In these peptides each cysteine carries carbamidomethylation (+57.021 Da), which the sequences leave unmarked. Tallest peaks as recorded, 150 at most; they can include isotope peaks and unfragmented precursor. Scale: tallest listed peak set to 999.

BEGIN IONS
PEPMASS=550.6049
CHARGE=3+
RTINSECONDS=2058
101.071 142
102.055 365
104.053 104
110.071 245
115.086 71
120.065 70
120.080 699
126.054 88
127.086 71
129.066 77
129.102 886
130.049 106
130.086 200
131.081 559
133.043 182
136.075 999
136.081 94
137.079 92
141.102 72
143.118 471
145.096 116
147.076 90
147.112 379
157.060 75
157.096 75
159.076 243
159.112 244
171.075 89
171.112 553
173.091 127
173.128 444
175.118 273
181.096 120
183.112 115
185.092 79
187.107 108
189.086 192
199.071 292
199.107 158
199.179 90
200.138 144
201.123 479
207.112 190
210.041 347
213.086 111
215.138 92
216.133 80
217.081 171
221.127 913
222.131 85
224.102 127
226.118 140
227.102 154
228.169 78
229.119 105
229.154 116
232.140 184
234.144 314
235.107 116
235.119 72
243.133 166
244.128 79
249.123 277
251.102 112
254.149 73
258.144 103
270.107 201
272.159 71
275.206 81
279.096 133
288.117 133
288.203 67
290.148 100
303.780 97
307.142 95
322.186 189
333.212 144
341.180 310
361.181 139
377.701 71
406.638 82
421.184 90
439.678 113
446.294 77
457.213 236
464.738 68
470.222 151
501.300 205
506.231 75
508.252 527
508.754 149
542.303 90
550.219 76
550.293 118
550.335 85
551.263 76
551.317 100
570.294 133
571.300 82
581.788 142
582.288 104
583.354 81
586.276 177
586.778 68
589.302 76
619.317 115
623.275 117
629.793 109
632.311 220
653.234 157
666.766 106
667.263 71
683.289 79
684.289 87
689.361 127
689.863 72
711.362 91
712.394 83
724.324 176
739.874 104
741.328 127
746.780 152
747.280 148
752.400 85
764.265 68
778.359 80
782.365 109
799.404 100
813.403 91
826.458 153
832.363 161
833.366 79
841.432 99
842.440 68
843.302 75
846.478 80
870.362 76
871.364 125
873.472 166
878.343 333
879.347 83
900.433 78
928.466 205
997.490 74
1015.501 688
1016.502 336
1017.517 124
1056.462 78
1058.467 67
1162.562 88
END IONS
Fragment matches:
147.112	y1
234.144	y2
333.212	y3
446.294	y4
583.354	y5
712.394	y6
841.432	y7
928.466	y8
464.738	y8++
1015.501	y9
508.252	y9++
1162.562	y10
581.788	y10++
632.311	y11++
217.081	b2
288.117	b3
129.102	y1-H2O
130.086	y1-NH3
216.133	y2-H2O
215.138	y4-NH3++
997.490	y9-H2O
199.071	b2-H2O
270.107	b3-H2O
470.222	b5-H2O
102.055	a1
189.086	a2
254.149	int AVT-H2O
258.144	int SAV
272.159	int AVT
110.071	H immonium
120.080	F immonium
508.754	y9++ M+1
582.288	y10++ M+1
842.440	y7 M+1
1016.502	y9 M+1
Leading candidate: ESAVTFSSEEHLVSK (confidence 99%)
Formula: C71H112N18O27 | Theoretical neutral mass: 1648.7944 Da | Precursor mass error: -0.9 ppm | Cleavages seen: 13 of 14 | Neutral mass: 1648.793 Da

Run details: Organism of origin: Actinia fragacea. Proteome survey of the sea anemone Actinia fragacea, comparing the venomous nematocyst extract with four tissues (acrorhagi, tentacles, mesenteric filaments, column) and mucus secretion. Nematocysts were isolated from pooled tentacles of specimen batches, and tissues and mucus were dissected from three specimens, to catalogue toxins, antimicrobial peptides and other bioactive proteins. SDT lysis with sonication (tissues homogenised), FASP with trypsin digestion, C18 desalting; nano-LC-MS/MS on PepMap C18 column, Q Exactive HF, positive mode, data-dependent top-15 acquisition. Experimental condition: extract: SDT buffer protein extract, trypsin digest. Proteolysis: trypsin. Acquisition: HCD on Q Exactive HF.